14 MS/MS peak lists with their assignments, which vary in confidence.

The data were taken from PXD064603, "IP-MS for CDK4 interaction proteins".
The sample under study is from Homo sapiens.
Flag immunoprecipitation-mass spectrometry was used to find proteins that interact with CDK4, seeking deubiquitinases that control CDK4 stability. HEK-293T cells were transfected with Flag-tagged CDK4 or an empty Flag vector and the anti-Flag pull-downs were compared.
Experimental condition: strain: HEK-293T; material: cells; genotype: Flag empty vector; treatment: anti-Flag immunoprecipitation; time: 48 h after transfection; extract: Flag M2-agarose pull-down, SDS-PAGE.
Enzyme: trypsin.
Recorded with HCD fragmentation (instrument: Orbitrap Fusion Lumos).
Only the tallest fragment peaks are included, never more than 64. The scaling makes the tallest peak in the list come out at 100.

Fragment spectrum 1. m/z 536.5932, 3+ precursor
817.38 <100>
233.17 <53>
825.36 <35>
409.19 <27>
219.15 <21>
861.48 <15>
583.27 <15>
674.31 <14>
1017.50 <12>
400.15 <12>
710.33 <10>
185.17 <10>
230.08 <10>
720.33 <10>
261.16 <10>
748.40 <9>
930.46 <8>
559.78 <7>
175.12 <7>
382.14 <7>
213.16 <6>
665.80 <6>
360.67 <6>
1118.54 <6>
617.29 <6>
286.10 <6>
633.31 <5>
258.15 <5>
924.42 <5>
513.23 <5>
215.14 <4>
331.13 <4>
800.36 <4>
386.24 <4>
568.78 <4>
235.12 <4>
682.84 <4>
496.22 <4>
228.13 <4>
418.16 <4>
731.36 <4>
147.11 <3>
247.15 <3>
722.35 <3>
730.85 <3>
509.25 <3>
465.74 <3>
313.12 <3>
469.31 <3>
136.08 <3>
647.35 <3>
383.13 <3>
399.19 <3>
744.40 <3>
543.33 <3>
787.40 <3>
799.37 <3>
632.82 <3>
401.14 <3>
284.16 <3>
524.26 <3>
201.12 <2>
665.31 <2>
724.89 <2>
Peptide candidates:
1) FLNDTSLPHSC[Propionamide]FR: 70%
Peaks accounted for: 175.12 [y1], 201.12 [internal-SL], 228.13 [internal-LN], 230.08 [internal-ND], 233.17 [a2], 235.12 [internal-PH], 261.16 [b2], 313.12 [internal-NDT-H2O], 331.13 [internal-NDT], 360.67 [y5^2], 409.19 [y6^2], 418.16 [internal-NDTS], 465.74 [y7^2], 509.25 [y8^2], 559.78 [y9^2], 583.27 [y4], 617.29 [y10^2], 665.31 [y11-H2O^2], 665.80 [y11-NH3^2], 674.31 [y11^2], 720.33 [y5], 730.85 [y12^2], 731.36 [y12^2 13C], 799.37 [y6-H2O], 800.36 [y6-NH3], 817.38 [y6], 930.46 [y7], 1017.50 [y8], 1118.54 [y9]

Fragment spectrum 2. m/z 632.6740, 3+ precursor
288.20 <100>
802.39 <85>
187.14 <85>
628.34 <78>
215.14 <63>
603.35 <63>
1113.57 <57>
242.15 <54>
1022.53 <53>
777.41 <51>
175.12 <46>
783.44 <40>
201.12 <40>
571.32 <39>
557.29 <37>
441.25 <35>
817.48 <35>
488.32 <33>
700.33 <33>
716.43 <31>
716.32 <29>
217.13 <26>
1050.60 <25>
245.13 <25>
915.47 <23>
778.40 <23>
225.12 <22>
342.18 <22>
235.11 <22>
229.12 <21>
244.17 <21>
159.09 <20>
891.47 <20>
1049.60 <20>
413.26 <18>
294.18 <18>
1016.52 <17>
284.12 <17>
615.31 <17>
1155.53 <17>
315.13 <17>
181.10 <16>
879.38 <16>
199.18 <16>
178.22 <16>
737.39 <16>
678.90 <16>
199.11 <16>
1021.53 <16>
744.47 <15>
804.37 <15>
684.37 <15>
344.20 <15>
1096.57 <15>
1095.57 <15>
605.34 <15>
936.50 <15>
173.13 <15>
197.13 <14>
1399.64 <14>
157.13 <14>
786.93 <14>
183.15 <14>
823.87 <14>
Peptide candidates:
1) TIQPPFVPTLC[Propionamide]GPADLR: 90%
Precursor mass error: +1.4 ppm
Cleavages seen: 11 of 16
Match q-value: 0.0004
Peaks accounted for: 175.12 [y1], 181.10 [internal-PT-H2O], 187.14 [a2], 197.13 [b2-H2O], 199.11 [internal-PT], 201.12 [internal-DL-CO], 215.14 [b2], 217.13 [internal-PF-CO], 229.12 [internal-DL], 242.15 [internal-IQ], 245.13 [internal-PF], 284.12 [internal-PAD], 288.20 [y2], 342.18 [internal-PPF], 344.20 [internal-PFV], 441.25 [internal-PPFV], 557.29 [y10^2], 571.32 [y5], 628.34 [y6], 684.37 [b6], 777.41 [y14^2], 783.44 [b7], 802.39 [y7], 915.47 [y8], 1016.52 [y9], 1095.57 [y10-H2O], 1096.57 [y10-H2O 13C], 1113.57 [y10]

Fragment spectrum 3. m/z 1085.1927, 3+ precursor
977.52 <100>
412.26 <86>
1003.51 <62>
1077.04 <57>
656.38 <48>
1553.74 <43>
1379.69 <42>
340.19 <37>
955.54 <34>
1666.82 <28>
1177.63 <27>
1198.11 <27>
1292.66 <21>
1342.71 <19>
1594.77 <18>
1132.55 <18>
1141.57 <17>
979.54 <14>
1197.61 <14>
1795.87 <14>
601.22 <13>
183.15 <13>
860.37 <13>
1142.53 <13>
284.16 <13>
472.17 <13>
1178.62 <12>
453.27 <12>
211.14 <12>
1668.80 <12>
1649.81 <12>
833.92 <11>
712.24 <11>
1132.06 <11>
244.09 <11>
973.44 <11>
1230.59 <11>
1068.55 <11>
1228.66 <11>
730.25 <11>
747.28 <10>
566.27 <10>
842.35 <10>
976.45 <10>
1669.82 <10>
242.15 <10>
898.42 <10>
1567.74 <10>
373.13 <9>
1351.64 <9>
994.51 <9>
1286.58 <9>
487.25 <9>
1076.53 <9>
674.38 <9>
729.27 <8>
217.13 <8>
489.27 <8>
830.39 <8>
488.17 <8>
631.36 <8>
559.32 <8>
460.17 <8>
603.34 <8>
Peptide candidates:
1) ASTDNEELLQFPLELC[Propionamide]SDSLPSHPFPPAK: 90%
Precursor mass error: -2.6 ppm
Cleavages seen: 15 of 28
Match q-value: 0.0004
Peaks accounted for: 183.15 [internal-PL-CO], 211.14 [internal-PL], 242.15 [internal-LQ], 244.09 [internal-NE], 340.19 [internal-PLE], 373.13 [internal-NEE], 412.26 [y4], 453.27 [internal-PLEL], 460.17 [internal-TDNE], 472.17 [b5-NH3], 487.25 [internal-FPLE], 489.27 [y9^2], 559.32 [y5], 566.27 [internal-PSHPF], 601.22 [b6-NH3], 656.38 [y6], 729.27 [b7-H2O], 730.25 [b7-NH3], 747.28 [b7], 833.92 [y15^2], 842.35 [b8-H2O], 860.37 [b8], 898.42 [y16^2], 973.44 [b9], 977.52 [y9], 994.51 [y18-H2O^2], 1003.51 [y18^2], 1068.55 [y19-NH3^2], 1077.04 [y19^2], 1132.06 [y20-H2O^2], 1132.55 [y20-NH3^2], 1177.63 [y11], 1197.61 [y21^2], 1198.11 [y21^2 13C], 1230.59 [b11-H2O], 1292.66 [y12], 1379.69 [y13], 1553.74 [y14], 1649.81 [y15-NH3], 1666.82 [y15], 1795.87 [y16]

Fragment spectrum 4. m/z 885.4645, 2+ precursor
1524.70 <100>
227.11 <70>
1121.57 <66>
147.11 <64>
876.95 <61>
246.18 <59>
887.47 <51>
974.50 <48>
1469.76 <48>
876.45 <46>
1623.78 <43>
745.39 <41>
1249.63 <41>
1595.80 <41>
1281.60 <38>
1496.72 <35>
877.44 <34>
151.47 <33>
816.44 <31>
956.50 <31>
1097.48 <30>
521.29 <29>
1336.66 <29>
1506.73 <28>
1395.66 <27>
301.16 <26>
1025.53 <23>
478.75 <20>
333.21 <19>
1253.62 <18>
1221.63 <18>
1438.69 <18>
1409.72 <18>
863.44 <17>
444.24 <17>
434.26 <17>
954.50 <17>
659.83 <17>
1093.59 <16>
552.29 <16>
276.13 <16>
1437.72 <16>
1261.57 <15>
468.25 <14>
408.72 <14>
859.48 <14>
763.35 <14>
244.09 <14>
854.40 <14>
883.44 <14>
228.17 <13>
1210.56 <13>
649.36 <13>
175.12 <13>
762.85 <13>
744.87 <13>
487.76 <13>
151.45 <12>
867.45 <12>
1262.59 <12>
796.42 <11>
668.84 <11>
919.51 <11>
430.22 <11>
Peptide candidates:
1) [Carbamidomethyl]-SRPFTVAASFQSTSVK: 55%
Peaks accounted for: 147.11 [y1], 228.17 [y2-H2O], 246.18 [y2], 276.13 [internal-FQ], 301.16 [b2], 333.21 [y3], 434.26 [y4], 444.24 [b8^2], 478.75 [b9-H2O^2], 487.76 [b9^2], 521.29 [y5], 552.29 [b10-H2O^2], 649.36 [y6], 659.83 [b12-H2O^2], 668.84 [b12^2], 745.39 [b6], 796.42 [y7], 816.44 [b7], 859.48 [a8], 876.45 [prec-H2O^2], 876.95 [prec-NH3^2], 883.44 [y8], 887.47 [b8], 954.50 [y9], 956.50 [b9-H2O], 974.50 [b9], 1025.53 [y10], 1121.57 [b10], 1249.63 [b11], 1336.66 [b12], 1409.72 [a13], 1437.72 [b13], 1469.76 [y14], 1506.73 [b14-H2O]

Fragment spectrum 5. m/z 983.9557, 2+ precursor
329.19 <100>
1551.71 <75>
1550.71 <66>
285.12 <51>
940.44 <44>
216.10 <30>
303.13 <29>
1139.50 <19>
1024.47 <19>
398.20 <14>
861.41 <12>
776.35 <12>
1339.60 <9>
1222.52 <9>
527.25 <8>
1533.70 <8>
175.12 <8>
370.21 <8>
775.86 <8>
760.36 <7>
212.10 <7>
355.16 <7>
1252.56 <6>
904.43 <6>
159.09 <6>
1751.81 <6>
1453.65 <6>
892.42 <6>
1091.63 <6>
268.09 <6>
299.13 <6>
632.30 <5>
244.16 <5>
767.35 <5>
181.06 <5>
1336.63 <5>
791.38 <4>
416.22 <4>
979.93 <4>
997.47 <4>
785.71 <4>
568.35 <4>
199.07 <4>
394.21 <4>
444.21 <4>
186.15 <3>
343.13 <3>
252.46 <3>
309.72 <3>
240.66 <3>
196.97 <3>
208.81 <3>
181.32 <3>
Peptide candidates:
1) SQSLPN[Deamidated]SLDYTQTSDPGR: 60%
2) SQSLPNSLDYTQTSDPGR with an M+1 precursor: 15%
Peaks accounted for (top candidate): 175.12 [y1], 199.07 [b2-NH3], 216.10 [b2], 285.12 [b3-H2O], 303.13 [b3], 329.19 [y3], 398.20 [b4-H2O], 416.22 [b4], 444.21 [y4], 632.30 [y6], 760.36 [y7], 767.35 [y14-H2O^2], 776.35 [y14^2], 861.41 [y8], 940.44 [y17^2], 1024.47 [y9], 1139.50 [y10], 1551.71 [y14], 1751.81 [y16]

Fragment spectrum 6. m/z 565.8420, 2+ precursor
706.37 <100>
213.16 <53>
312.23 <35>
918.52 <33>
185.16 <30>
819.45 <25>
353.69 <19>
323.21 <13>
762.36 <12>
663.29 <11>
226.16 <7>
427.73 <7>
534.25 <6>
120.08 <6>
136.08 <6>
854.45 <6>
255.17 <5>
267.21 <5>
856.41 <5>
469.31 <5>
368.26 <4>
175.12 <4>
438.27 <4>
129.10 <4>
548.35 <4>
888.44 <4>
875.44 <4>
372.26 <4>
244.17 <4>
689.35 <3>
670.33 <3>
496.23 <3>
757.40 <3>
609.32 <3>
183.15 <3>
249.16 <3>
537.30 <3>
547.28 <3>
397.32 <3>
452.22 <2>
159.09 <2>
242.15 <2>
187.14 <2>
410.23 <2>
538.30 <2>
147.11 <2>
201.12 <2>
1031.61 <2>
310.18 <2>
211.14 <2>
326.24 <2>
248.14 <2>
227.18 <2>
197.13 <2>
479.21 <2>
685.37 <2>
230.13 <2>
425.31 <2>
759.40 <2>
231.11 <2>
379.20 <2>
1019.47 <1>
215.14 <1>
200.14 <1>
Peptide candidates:
1) VLVIPIC[Propionamide]FR: 75%
Peaks accounted for: 120.08 [imm(F)], 175.12 [y1], 183.15 [internal-IP-CO], 185.16 [a2], 211.14 [internal-IP], 213.16 [b2], 312.23 [b3], 326.24 [internal-LVI], 353.69 [y5^2], 397.32 [a4], 410.23 [y6^2], 425.31 [b4], 479.21 [y3-NH3], 496.23 [y3], 609.32 [y4], 689.35 [y5-NH3], 706.37 [y5], 819.45 [y6], 918.52 [y7], 1031.61 [y8]

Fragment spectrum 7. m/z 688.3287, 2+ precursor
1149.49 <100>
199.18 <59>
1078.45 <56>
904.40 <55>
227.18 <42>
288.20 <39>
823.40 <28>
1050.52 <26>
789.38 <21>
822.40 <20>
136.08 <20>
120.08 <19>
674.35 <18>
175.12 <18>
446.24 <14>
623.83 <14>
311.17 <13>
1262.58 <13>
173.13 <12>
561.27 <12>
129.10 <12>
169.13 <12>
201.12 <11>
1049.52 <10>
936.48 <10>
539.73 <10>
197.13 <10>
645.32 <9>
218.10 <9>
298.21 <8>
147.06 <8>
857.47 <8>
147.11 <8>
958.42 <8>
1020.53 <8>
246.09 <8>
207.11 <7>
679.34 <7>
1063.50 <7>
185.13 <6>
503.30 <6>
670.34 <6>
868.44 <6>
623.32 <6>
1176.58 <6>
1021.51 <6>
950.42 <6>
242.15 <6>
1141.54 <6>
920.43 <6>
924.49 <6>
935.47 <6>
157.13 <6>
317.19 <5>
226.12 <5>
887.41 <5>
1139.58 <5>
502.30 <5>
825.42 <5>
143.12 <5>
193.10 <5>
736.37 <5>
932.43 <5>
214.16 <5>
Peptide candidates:
1) ILAC[Propionamide]DDLDEAAR: 90%
Precursor mass error: -1.5 ppm
Cleavages seen: 10 of 11
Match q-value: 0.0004
Peaks accounted for: 157.13 [internal-LA-CO], 175.12 [y1], 185.13 [internal-LA], 199.18 [a2], 218.10 [internal-AC[Propionamide]-CO], 227.18 [b2], 246.09 [internal-AC[Propionamide]], 298.21 [b3], 317.19 [y3], 446.24 [y4], 539.73 [y9^2], 561.27 [y5], 674.35 [y6], 789.38 [y7], 904.40 [y8], 1078.45 [y9], 1149.49 [y10], 1262.58 [y11]

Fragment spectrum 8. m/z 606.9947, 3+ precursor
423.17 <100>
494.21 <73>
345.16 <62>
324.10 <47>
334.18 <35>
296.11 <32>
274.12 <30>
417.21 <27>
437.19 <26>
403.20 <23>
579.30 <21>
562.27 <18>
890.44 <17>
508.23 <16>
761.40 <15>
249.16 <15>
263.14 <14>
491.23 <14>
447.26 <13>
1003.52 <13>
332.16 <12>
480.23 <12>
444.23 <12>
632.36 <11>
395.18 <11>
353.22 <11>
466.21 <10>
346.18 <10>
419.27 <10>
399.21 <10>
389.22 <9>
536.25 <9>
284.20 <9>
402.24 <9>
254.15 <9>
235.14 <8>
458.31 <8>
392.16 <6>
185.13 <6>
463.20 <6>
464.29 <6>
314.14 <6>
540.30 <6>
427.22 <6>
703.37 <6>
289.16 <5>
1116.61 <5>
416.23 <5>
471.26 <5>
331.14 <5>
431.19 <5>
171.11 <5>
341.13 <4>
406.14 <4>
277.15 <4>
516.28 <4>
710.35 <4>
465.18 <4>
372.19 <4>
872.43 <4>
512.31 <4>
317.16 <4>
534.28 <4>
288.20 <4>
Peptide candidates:
1) YLPDTLLLEEC[Propionamide]GLLR: 40%
Peaks accounted for: 249.16 [a2], 277.15 [b2], 288.20 [y2], 458.31 [y4], 632.36 [y5], 703.37 [b6], 761.40 [y6], 872.43 [y7-H2O], 890.44 [y7], 1003.52 [y8], 1116.61 [y9]

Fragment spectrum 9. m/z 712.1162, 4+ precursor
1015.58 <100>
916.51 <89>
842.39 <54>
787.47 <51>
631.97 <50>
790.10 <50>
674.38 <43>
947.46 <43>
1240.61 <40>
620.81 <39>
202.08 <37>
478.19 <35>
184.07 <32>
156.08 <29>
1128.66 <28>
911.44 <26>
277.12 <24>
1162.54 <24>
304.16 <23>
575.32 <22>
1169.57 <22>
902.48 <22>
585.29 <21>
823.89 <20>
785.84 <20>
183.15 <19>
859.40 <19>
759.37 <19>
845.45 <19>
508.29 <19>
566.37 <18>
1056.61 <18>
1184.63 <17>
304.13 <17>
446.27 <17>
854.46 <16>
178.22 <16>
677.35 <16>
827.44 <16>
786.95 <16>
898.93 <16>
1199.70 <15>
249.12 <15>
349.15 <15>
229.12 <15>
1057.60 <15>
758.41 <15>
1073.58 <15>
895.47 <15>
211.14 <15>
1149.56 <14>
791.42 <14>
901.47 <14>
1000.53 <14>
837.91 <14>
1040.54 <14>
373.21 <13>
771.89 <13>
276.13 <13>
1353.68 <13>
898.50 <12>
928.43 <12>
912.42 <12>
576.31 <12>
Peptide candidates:
1) [Carbamidomethyl]-SGFEPASLKEEVGEEAIVELVENGKK: 75%
Peaks accounted for: 184.07 [b2-H2O], 202.08 [b2], 229.12 [internal-EV], 249.12 [internal-FE-CO], 277.12 [internal-FE], 349.15 [b3], 446.27 [y4], 478.19 [b4], 508.29 [y9^2], 575.32 [y5], 674.38 [y6], 759.37 [b14^2], 787.47 [y7], 790.10 [y22^3], 823.89 [b15^2], 859.40 [b16^2], 898.50 [y8-H2O], 916.51 [y8], 1000.53 [y18^2], 1015.58 [y9], 1128.66 [y10], 1184.63 [y22^2], 1199.70 [y11]

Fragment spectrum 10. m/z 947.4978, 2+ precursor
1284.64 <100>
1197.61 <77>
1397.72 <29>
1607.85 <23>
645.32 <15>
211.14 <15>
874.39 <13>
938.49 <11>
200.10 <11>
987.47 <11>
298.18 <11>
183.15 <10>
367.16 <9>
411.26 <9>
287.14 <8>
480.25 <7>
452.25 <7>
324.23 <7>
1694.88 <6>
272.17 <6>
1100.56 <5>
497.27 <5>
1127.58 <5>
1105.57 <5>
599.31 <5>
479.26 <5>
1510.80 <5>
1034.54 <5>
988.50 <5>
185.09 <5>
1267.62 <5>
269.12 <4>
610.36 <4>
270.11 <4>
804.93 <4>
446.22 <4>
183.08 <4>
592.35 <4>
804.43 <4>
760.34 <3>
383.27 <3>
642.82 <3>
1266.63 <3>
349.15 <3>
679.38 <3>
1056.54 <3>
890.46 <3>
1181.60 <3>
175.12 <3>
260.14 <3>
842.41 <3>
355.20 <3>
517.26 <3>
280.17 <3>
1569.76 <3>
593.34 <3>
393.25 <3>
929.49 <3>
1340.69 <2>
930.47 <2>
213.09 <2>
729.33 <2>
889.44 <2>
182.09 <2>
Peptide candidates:
1) QASPLISPLLNDQAC[Propionamide]PR: 90%
Precursor mass error: +1.7 ppm
Cleavages seen: 15 of 16
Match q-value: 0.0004
Peaks accounted for: 175.12 [y1], 182.09 [b2-H2O], 183.08 [b2-NH3], 183.15 [internal-PL-CO], 185.09 [internal-SP], 200.10 [b2], 211.14 [internal-PL], 269.12 [b3-H2O], 270.11 [b3-NH3], 272.17 [y2], 280.17 [internal-SPL-H2O], 287.14 [b3], 298.18 [internal-SPL], 324.23 [internal-PLI], 367.16 [b4-NH3], 411.26 [internal-SPLI], 446.22 [y3], 479.26 [b5-H2O], 480.25 [b5-NH3], 497.27 [b5], 517.26 [y4], 592.35 [b6-H2O], 593.34 [b6-NH3], 599.31 [y10^2], 610.36 [b6], 642.82 [y11^2], 645.32 [y5], 679.38 [b7-H2O], 760.34 [y6], 804.43 [y14^2], 804.93 [y14^2 13C], 874.39 [y7], 938.49 [prec-H2O^2], 987.47 [y8], 1100.56 [y9], 1197.61 [y10], 1266.63 [y11-H2O], 1267.62 [y11-NH3], 1284.64 [y11], 1397.72 [y12], 1510.80 [y13], 1607.85 [y14], 1694.88 [y15]

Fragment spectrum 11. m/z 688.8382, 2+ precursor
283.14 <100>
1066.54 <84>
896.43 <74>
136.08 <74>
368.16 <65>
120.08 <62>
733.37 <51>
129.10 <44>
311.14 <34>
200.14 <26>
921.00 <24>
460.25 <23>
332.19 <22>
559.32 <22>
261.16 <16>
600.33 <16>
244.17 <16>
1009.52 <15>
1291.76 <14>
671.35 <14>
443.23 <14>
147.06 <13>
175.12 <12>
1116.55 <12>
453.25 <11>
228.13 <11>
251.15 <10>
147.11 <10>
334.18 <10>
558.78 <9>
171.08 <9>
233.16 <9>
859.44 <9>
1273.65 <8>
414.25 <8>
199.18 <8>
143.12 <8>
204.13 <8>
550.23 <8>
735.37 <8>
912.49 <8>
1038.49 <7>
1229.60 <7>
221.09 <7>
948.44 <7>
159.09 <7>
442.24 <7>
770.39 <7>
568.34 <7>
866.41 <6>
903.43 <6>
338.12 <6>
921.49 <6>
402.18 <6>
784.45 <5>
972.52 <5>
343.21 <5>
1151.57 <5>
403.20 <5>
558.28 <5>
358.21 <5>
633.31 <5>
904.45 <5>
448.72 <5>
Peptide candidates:
1) FYGLYC[Propionamide]VQAGGK: 90%
Precursor mass error: +1.7 ppm
Cleavages seen: 11 of 11
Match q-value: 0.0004
Peaks accounted for: 120.08 [imm(F)], 129.10 [y1-H2O], 136.08 [imm(Y)], 147.11 [y1], 200.14 [internal-VQ-CO], 204.13 [y2], 221.09 [internal-YG], 228.13 [internal-VQ], 261.16 [y3], 283.14 [a2], 311.14 [b2], 332.19 [y4], 334.18 [internal-YGL], 338.12 [internal-YC[Propionamide]], 368.16 [b3], 402.18 [internal-C[Propionamide]VQ], 443.23 [y5-NH3], 448.72 [y8^2], 460.25 [y5], 559.32 [y6], 733.37 [y7], 896.43 [y8], 1009.52 [y9], 1066.54 [y10], 1229.60 [y11]

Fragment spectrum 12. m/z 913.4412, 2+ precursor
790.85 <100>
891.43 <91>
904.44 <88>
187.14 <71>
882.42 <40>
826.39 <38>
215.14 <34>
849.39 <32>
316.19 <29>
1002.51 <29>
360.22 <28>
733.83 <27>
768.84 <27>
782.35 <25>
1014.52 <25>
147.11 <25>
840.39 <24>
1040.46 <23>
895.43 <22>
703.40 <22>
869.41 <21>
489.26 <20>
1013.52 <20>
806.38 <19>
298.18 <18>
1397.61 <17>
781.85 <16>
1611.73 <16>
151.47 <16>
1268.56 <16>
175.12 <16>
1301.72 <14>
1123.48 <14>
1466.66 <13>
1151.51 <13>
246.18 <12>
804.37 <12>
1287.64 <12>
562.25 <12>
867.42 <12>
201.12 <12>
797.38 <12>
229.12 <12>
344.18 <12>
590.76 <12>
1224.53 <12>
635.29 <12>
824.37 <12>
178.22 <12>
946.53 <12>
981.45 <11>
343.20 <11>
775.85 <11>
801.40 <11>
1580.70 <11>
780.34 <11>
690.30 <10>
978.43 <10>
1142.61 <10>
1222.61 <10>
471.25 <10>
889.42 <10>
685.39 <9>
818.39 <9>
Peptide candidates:
1) TITLEVEPSDTIENVK + a calcium ion in place of two protons (+37.947 Da) (site open): 90%
Peaks accounted for: 147.11 [y1], 187.14 [a2], 201.12 [internal-EV-CO], 215.14 [b2], 229.12 [internal-EV], 246.18 [y2], 298.18 [b3-H2O], 316.19 [b3], 343.20 [y3-NH3], 344.18 [internal-TLE], 360.22 [y3], 471.25 [y4-H2O], 489.26 [y4], 685.39 [y6-H2O], 690.30 [y12-H2O^2], 703.40 [y6], 797.38 [y14-H2O^2], 801.40 [y7-NH3], 806.38 [y14^2], 824.37 [b7], 904.44 [prec-H2O^2], 1002.51 [y9], 1123.48 [b10], 1224.53 [b11], 1268.56 [y11], 1397.61 [y12], 1466.66 [b13], 1580.70 [b14], 1611.73 [y14]

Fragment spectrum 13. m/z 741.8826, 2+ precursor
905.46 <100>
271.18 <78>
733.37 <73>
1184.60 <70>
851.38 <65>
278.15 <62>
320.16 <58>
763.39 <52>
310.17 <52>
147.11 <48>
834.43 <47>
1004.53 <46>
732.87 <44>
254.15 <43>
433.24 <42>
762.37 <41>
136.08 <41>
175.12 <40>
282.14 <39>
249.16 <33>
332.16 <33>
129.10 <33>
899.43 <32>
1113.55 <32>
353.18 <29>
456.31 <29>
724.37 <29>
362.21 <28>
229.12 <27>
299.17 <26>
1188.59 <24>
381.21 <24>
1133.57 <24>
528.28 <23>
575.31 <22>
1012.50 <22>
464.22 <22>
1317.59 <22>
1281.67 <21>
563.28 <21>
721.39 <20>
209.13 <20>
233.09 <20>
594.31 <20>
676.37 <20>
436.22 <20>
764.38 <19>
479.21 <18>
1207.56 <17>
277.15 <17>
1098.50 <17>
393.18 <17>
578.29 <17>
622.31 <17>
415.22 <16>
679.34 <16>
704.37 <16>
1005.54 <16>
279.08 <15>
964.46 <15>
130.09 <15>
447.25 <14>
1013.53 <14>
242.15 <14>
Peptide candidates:
1) YSVEVAASTGAGSGVK: 90%
Precursor mass error: +9.7 ppm
Cleavages seen: 9 of 15
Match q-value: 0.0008
Peaks accounted for: 129.10 [y1-H2O], 130.09 [y1-NH3], 136.08 [imm(Y)], 147.11 [y1], 233.09 [b2-H2O], 242.15 [internal-VAA], 332.16 [b3-H2O], 447.25 [y5], 479.21 [b4], 575.31 [y7], 676.37 [y8], 732.87 [prec-H2O^2], 733.37 [prec-H2O^2 13C], 763.39 [y9], 834.43 [y10], 905.46 [y11], 1004.53 [y12], 1133.57 [y13]

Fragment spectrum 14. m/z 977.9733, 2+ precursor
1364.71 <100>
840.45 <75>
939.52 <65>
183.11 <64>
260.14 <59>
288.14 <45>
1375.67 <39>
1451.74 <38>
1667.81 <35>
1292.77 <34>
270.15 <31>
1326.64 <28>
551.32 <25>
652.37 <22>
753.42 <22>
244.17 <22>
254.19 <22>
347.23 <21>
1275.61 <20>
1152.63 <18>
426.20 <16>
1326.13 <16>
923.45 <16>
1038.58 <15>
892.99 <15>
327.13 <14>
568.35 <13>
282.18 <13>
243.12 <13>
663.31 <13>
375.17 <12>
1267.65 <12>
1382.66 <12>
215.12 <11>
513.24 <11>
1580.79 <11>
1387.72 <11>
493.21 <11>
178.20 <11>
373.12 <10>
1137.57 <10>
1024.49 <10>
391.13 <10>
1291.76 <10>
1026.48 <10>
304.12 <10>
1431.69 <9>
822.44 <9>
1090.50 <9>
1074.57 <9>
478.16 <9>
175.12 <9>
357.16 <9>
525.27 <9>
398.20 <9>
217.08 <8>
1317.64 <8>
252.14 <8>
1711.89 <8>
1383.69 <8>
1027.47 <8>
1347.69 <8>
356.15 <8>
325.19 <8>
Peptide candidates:
1) LC[Propionamide]SESPDNVVSTTGFSIK: 75%
Peaks accounted for: 217.08 [internal-SE], 260.14 [a2], 288.14 [b2], 304.12 [internal-SES], 327.13 [internal-PDN], 347.23 [y3], 357.16 [b3-H2O], 373.12 [internal-C[Propionamide]SE-H2O], 375.17 [b3], 391.13 [internal-C[Propionamide]SE], 426.20 [internal-PDNV], 478.16 [internal-C[Propionamide]SES], 525.27 [internal-PDNVV], 551.32 [y5], 652.37 [y6], 753.42 [y7], 822.44 [y8-H2O], 840.45 [y8], 939.52 [y9], 1038.58 [y10], 1152.63 [y11], 1267.65 [y12], 1347.69 [y13-NH3], 1364.71 [y13], 1451.74 [y14], 1580.79 [y15], 1667.81 [y16]